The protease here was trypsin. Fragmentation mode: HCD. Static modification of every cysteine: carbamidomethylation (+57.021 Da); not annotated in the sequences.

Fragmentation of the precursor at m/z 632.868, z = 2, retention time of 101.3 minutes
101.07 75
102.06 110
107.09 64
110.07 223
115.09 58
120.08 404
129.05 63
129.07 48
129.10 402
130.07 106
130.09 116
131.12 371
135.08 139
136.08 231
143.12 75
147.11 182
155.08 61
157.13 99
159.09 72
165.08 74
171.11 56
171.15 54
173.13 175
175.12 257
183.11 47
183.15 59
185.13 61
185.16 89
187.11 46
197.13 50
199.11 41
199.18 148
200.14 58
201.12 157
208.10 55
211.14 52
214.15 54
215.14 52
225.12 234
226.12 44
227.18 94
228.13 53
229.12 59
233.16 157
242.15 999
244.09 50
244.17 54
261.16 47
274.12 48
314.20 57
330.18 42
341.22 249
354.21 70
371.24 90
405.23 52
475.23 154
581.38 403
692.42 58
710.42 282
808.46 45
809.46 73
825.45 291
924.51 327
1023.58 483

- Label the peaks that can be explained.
  imm. Q	101.07
y1+	175.12
int. PL-CO	183.15
int. PV	197.13
int. QV-CO	200.14
int. PL	211.14
a2+	214.15
b2-NH3+	225.12
int. QV	228.13
b2+	242.15
b3+	341.22
y3-NH3+	354.21
y3+	371.24
y5+	581.38
y6+	710.42
y7+	825.45
y8+	924.51
y9+	1023.58

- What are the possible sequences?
  LQVVDQ[Deamidated]PLPVR (0.99)

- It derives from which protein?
  Fatty acid synthase (FASN, P49327), residues 374 to 384.